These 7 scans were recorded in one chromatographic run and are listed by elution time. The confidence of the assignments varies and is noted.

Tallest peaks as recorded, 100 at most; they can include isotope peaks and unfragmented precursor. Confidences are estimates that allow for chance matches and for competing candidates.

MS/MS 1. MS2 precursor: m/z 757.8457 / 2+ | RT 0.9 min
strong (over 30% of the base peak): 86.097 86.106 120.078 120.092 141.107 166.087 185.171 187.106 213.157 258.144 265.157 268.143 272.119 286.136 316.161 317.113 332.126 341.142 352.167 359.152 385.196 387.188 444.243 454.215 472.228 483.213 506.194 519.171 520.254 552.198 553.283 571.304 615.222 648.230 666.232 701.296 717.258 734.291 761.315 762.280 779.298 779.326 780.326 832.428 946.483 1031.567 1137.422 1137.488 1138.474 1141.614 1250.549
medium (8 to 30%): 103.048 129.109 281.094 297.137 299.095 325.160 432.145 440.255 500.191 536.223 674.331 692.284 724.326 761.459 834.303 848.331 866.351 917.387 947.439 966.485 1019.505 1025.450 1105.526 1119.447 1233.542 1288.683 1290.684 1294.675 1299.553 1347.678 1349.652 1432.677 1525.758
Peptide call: FSDSNDISVGDLVF
Confidence: 0.90
Modifications: none
Share of listed intensity explained: 27%
Backbone bonds with an ion: 6 of 13
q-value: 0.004
Labelled peaks: 166.087 [y1]; 265.157 [y2]; 666.232 [b6]; 779.326 [b7]; 866.351 [b8]; 1137.488 [b11]; 1250.549 [b12]; 1349.652 [b13]; 946.483 [y9-18]; 332.126 [b3-18]; 648.230 [b6-18]; 761.315 [b7-18]; 762.280 [b7-17]; 848.331 [b8-18]; 1119.447 [b11-18]; 1233.542 [b12-17]; 317.113 [internal DSN]; 86.097 [Imm-L/I]; 120.078 [Imm-F]

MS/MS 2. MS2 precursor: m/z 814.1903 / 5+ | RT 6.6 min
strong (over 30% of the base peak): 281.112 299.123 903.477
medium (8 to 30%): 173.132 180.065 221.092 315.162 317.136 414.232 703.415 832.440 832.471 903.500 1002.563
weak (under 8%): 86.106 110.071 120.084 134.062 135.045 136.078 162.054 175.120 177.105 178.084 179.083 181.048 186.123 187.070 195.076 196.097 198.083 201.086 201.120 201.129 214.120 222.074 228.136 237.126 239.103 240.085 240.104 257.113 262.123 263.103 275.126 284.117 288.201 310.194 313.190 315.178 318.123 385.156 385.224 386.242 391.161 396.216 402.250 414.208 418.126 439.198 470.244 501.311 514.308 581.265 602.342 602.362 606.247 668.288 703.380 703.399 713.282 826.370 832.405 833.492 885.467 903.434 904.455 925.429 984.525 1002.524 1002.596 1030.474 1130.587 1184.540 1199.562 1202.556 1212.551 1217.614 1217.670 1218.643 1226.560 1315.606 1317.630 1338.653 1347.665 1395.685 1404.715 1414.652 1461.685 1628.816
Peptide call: not identified

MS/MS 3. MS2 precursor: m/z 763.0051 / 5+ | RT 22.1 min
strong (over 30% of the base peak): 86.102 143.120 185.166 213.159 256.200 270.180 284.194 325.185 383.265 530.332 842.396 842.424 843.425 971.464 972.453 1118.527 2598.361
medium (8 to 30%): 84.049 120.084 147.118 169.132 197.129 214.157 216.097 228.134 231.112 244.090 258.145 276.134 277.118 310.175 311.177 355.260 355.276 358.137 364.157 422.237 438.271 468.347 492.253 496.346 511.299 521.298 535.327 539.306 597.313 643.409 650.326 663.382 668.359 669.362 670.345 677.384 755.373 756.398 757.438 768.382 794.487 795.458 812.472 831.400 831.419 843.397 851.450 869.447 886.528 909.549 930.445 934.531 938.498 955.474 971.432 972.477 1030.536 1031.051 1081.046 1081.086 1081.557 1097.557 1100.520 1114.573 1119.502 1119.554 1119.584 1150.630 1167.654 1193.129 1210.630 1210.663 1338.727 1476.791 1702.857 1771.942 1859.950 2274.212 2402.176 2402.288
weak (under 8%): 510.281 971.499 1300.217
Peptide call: (+57.02)-LIVFLNENNVPVQLTSISAPEHKFEGLTQIFQK
Confidence: 0.75
Alternatives: something else (prob. 0.25)
Labelled peaks: 422.237 [y3]; 535.327 [y4]; 663.382 [y5]; 934.531 [y8]; 1210.663 [y10]; 1338.727 [y11]; 851.450 [y14(2+)]; 1859.950 [y16]; 1030.536 [y18(2+)]; 1081.086 [y19(2+)]; 2274.212 [y20]; 2402.288 [y21]; 2598.361 [y23]; 284.194 [b2]; 383.265 [b3]; 530.332 [b4]; 643.409 [b5]; 1114.573 [b9]; 258.145 [y2-17]; 597.313 [y10-17(2+)]; 1193.129 [y21-17(2+)]; 1097.557 [b9-17]; 143.120 [a1]; 256.200 [a2]; 355.276 [a3]; 325.185 [internal PVQ]; 358.137 [internal NEN]; 438.271 [internal PVQL]; 492.253 [internal PEHK]; 120.084 [Imm-F]

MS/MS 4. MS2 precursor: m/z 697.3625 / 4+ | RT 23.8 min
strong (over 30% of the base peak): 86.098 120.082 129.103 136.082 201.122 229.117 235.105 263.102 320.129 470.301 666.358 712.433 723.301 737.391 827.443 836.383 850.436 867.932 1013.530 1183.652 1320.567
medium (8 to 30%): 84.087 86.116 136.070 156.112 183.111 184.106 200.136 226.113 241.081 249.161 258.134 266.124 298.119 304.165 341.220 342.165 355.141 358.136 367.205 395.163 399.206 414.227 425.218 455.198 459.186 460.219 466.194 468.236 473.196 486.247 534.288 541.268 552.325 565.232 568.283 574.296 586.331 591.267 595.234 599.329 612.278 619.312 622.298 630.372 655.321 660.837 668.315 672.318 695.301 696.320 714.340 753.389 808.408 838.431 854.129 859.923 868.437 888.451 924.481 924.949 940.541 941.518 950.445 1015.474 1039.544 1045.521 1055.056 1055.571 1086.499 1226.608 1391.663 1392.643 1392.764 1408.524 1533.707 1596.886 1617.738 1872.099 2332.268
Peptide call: no confident match

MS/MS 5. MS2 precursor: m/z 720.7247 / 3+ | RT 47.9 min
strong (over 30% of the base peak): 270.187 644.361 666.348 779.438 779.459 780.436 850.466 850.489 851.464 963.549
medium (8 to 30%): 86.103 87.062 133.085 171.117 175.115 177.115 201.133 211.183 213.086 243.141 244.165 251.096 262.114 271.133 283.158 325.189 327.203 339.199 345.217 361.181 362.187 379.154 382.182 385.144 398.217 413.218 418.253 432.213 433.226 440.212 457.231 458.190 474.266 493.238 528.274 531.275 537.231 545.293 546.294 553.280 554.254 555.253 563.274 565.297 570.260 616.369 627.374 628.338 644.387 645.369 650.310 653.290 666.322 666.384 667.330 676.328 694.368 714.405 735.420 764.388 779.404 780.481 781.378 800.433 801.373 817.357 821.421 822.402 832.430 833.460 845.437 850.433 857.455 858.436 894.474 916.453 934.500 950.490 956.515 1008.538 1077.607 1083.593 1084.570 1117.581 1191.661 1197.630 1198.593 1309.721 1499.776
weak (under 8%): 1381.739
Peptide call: VAVFNLPDLNNLAITNYIR
Confidence: 0.65
Alternatives: VAVFDLPNLNNLAITNYIR (prob. 0.20); something else (prob. 0.15)
The evidence is split between these peptides.
Labelled peaks (best match): 283.158 [y4(2+)]; 666.348 [y5]; 779.438 [y6]; 850.489 [y7]; 963.549 [y8]; 1077.607 [y9]; 1191.661 [y10]; 644.387 [b6]; 1083.593 [b10]; 1197.630 [b11]; 1381.739 [b13]; 833.460 [y7-17]; 644.361 [y11-17(2+)]; 1499.776 [y13-17]; 325.189 [internal NLP]; 413.218 [internal NNLA]; 440.212 [internal NLPD]; 554.254 [internal PDLNN]; 555.253 [internal PDLNN 13C]

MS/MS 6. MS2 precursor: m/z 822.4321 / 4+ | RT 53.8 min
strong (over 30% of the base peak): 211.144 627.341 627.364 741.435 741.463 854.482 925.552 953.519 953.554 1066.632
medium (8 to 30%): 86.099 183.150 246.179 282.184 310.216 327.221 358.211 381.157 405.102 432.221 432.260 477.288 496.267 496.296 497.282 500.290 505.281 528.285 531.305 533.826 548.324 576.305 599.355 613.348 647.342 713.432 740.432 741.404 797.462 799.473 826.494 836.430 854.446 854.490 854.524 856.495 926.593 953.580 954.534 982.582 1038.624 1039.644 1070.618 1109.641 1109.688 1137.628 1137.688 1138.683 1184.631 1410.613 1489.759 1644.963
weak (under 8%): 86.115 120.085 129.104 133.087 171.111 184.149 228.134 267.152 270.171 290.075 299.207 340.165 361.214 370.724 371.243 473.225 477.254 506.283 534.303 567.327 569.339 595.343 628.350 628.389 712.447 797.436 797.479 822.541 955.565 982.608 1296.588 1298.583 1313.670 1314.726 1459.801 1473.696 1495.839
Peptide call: (+57.02)-RSGGIVIGGVIAPIFFATC(+57.02)EDSGALPIVADVK
Confidence: 0.65
Alternatives: something else (prob. 0.35)
Labelled peaks: 246.179 [y2]; 361.214 [y3]; 531.305 [y5]; 741.463 [y7]; 854.524 [y8]; 925.552 [y9]; 982.582 [y10]; 1184.631 [y12]; 1313.670 [y13]; 1473.696 [y14]; 528.285 [b5]; 627.364 [b6]; 740.432 [b7]; 370.724 [b7(2+)]; 797.462 [b8]; 854.482 [b9]; 953.554 [b10]; 477.288 [b10(2+)]; 1066.632 [b11]; 533.826 [b11(2+)]; 1137.688 [b12]; 569.339 [b12(2+)]; 500.290 [a5]; 712.447 [a7]; 228.134 [internal GGI]; 358.211 [internal PIF]; 505.281 [internal PIFF]; 595.343 [internal PIVADV]; 86.099 [Imm-L/I]; 1138.683 [b12 13C]

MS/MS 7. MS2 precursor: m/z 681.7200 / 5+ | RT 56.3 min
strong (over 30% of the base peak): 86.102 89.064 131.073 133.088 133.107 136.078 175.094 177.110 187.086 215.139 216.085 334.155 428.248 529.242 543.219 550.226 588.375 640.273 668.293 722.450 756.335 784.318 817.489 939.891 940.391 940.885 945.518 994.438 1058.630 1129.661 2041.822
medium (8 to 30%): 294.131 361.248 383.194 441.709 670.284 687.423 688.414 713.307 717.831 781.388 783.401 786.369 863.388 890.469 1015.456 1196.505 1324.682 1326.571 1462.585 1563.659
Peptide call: DYDRYAPLSDEHTTMTYSQALEEVLNTLK as its M+1 isotope
Confidence: 0.90
Modifications: none
Share of listed intensity explained: 38%
Backbone bonds with an ion: 10 of 28
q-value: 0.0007
Labelled peaks: 361.248 [y3]; 588.375 [y5]; 945.518 [y8]; 1058.630 [y9]; 1129.661 [y10]; 550.226 [b4]; 784.318 [b6]; 1196.505 [b10]; 1563.659 [b13]; 863.388 [b22(3+)]; 939.891 [b16-18(2+)]; 2041.822 [b17-18]; 756.335 [a6]; 136.078 [Imm-Y]; 940.391 [b16-18(2+) 13C]; 940.885 [b16-18(2+) 13C2]

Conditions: The study profiles the whole proteomes of 7 Helicobacter pylori strains by LC-MS/MS. It searches the data against a non-redundant tryptic peptide database built from 52 sequenced H. pylori genomes, so that strains without a sequenced genome can also be analysed. Strains are clustered by proteome profile and compared with genome-based clustering, and phosphorylation sites are identified. Sample details: organism: Helicobacter pylori. Digestion was done with trypsin.